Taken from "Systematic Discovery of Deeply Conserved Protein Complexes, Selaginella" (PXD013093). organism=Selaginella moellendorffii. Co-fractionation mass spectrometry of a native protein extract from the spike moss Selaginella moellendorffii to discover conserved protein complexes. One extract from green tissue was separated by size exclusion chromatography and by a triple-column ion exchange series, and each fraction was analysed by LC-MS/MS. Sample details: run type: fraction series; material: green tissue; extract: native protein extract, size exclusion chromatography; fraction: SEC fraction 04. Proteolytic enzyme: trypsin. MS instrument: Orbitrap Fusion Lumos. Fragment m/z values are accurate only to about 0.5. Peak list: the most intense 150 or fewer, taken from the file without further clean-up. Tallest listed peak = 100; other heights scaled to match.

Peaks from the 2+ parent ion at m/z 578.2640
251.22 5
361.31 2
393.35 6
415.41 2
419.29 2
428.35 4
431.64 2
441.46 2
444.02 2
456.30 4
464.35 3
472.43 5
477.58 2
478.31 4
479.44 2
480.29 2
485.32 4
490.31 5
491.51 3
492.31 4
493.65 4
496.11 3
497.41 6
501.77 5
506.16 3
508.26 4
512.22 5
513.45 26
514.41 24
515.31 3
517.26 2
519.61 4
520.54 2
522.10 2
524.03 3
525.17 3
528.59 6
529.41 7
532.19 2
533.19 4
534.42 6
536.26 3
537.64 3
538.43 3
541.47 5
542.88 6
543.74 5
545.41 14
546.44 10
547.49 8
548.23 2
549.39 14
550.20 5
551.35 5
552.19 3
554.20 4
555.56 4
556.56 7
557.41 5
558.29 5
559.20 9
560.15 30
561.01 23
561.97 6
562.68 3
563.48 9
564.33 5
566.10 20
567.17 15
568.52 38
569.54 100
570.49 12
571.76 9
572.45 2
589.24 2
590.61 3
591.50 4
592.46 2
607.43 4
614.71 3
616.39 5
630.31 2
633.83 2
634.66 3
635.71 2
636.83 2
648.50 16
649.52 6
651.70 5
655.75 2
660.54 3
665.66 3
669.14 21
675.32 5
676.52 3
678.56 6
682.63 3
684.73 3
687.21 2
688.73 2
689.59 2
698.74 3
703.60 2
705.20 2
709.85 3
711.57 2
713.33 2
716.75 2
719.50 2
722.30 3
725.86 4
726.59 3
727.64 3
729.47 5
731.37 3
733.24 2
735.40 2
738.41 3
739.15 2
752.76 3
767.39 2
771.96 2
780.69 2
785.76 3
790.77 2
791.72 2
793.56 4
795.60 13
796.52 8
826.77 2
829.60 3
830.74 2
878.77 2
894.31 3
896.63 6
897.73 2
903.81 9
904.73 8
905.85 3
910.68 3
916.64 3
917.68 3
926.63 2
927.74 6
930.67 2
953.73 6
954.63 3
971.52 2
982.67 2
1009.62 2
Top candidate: SN[Deamidated]GTFVADESK
Estimated confidence: 98%
Other candidates: nothing close
PTMs: deamidation on N2; Elemental formula: C48H74N12O21; Monoisotopic mass: 1154.5091 Da; Error: +3.7 ppm; Matched intensity: 21%; Cleavages seen: 6 of 10; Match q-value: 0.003; Residues whose order the peaks leave open: S1-T4, E9-S10
Peak annotations: 569.54 [precursor-H2O^2], 648.50 [y6], 549.39 [y5], 795.60 [y7], 796.52 [y7 13C], 649.52 [y6 13C], 550.20 [y5 13C], 793.56 [b8], 478.31 [y4], 508.26 [b5], 607.43 [b6], 361.31 [b4], 1009.62 [b10]